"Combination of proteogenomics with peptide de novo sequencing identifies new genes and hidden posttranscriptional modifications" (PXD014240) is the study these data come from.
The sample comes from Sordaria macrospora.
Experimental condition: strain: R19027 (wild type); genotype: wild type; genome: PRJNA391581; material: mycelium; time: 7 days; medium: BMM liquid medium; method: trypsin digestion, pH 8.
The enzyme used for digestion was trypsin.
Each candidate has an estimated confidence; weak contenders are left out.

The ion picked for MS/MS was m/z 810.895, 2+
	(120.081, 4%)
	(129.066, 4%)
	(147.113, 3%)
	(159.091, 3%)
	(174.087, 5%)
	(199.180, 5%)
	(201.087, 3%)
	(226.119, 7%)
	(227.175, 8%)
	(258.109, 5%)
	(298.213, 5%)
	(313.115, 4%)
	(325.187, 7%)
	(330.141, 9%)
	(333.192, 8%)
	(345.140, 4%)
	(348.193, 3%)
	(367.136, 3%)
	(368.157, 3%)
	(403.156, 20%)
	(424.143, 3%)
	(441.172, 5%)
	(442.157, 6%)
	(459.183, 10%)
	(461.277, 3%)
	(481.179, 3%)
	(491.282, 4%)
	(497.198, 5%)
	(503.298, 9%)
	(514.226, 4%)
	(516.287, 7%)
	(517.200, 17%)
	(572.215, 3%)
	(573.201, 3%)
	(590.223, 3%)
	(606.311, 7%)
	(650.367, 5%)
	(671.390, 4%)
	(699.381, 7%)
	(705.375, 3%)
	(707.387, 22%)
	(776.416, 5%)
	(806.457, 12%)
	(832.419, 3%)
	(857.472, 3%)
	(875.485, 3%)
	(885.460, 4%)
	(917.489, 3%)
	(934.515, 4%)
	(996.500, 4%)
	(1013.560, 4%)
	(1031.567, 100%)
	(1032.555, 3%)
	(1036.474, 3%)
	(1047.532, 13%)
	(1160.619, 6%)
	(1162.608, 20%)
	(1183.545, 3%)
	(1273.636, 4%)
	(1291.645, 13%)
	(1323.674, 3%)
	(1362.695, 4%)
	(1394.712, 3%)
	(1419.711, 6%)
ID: NSGAEMPQVGFGLWK
Probability correct: 0.99
Mods: none
Chemical formula: C73H109N19O21S
Calculated mass: 1619.7766 Da
Bond coverage: 12 of 14
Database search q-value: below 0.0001
From protein: NADP-dependent oxidoreductase domain-containing protein (SMACR_04649, A0A8S8ZGR5)
Organism: Sordaria macrospora
Measured neutral mass: 1619.775 Da
Specificity: one end was not made by the enzyme
Peak identities:
	(120.081, 4%) imm. F
	(129.066, 4%) internal-GA
	(147.113, 3%) y(1)+
	(159.091, 3%) imm. W
	(174.087, 5%) a(2)+
	(199.180, 5%) ?
	(201.087, 3%) internal-AE
	(226.119, 7%) internal-PQ
	(227.175, 8%) ?
	(258.109, 5%) internal-GAE
	(298.213, 5%) ?
	(313.115, 4%) b(4)-NH3+
	(325.187, 7%) internal-PQV
	(330.141, 9%) b(4)+
	(333.192, 8%) y(2)+
	(345.140, 4%) internal-SGAE
	(348.193, 3%) ?
	(367.136, 3%) ?
	(368.157, 3%) ?
	(403.156, 20%) ?
	(424.143, 3%) ?
	(441.172, 5%) b(5)-H2O+
	(442.157, 6%) b(5)-NH3+
	(459.183, 10%) b(5)+
	(461.277, 3%) ?
	(481.179, 3%) ?
	(491.282, 4%) ?
	(497.198, 5%) ?
	(503.298, 9%) y(4)+
	(514.226, 4%) ?
	(516.287, 7%) y(9)++
	(517.200, 17%) ?
	(572.215, 3%) b(6)-H2O+
	(573.201, 3%) b(6)-NH3+
	(590.223, 3%) b(6)+
	(606.311, 7%) ?
	(650.367, 5%) y(5)+
	(671.390, 4%) ?
	(699.381, 7%) ?
	(705.375, 3%) ?
	(707.387, 22%) y(6)+
	(776.416, 5%) ?
	(806.457, 12%) y(7)+
	(832.419, 3%) ?
	(857.472, 3%) ?
	(875.485, 3%) ?
	(885.460, 4%) ?
	(917.489, 3%) y(8)-NH3+
	(934.515, 4%) y(8)+
	(996.500, 4%) ?
	(1013.560, 4%) ?
	(1031.567, 100%) y(9)+
	(1032.555, 3%) ?
	(1036.474, 3%) ?
	(1047.532, 13%) ?
	(1160.619, 6%) ?
	(1162.608, 20%) y(10)+
	(1183.545, 3%) ?
	(1273.636, 4%) y(11)-H2O+
	(1291.645, 13%) y(11)+
	(1323.674, 3%) ?
	(1362.695, 4%) y(12)+
	(1394.712, 3%) ?
	(1419.711, 6%) y(13)+